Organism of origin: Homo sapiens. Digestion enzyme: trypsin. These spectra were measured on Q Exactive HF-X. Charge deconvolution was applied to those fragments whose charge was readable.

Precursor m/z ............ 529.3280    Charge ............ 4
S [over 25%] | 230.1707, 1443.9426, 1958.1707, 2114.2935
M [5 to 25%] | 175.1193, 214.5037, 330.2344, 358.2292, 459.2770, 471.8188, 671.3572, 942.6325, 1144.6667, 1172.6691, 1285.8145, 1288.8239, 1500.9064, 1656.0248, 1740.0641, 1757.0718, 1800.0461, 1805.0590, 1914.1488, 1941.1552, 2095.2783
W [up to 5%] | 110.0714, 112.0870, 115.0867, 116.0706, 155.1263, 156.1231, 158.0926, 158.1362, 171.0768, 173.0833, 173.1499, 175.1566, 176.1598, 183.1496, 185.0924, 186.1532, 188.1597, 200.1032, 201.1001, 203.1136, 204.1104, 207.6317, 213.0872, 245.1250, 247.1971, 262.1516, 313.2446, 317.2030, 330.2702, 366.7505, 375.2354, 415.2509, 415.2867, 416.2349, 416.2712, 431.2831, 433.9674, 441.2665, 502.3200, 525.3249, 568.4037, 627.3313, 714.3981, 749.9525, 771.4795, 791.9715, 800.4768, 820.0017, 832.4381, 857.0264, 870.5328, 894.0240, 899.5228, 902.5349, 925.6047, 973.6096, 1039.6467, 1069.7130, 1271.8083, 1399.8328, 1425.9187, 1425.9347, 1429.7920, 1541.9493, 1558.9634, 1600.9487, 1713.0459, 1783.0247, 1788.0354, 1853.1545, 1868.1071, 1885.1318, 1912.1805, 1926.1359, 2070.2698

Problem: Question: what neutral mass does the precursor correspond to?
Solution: Take the m/z, subtract 1.00728, multiply what remains by 4, and you get 2113.283 Da.

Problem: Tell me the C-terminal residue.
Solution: R, arginine.

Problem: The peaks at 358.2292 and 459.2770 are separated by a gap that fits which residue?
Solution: The interval measures 101.0478 and matches threonine (T), residue mass 101.0477.

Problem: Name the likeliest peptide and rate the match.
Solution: [TMT6plex]-QTPDSGK[TMT6plex]PLK[TMT6plex]ISR (confident)

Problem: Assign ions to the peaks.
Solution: immonium R-17 (112.0870), y1-17 (158.0926), y1 (175.1193), whole tag (230.1707), y2-17 (245.1250), y2 (262.1516), a1 (330.2344), b1 (358.2292), y4^2 (366.7505), y3 (375.2354), a2 (431.2831), y7^3 (433.9674), b2-18 (441.2665), b2 (459.2770), y6^2 (471.8188), SGK[TMT6plex] internal (502.3200), K[TMT6plex]PL internal (568.4037), b4 (671.3572), PDSGK[TMT6plex] internal (714.3981), y10-17^2 (771.4795), y11-17^2 (820.0017), b10^2 (870.5328), y6-17 (925.6047), y6 (942.6325), a7 (1144.6667), b7 (1172.6691), y9-18 (1425.9347), y9 (1443.9426), y10-17 (1541.9493), y10 (1558.9634), y11 (1656.0248), b10 (1740.0641), y12 (1757.0718), b11 (1853.1545), parent (2114.2935)

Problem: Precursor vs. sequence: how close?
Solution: Calculated m/z 529.3280 implies an error of +0.1 ppm.

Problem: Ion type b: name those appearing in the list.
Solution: b1, b2, b4, b7, b10 and b11.

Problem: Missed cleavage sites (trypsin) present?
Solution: Cleavage was missed after K10, for a total of 1.

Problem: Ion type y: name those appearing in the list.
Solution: y1, y2, y3, y4, y6, y7, y9, y10, y11 and y12.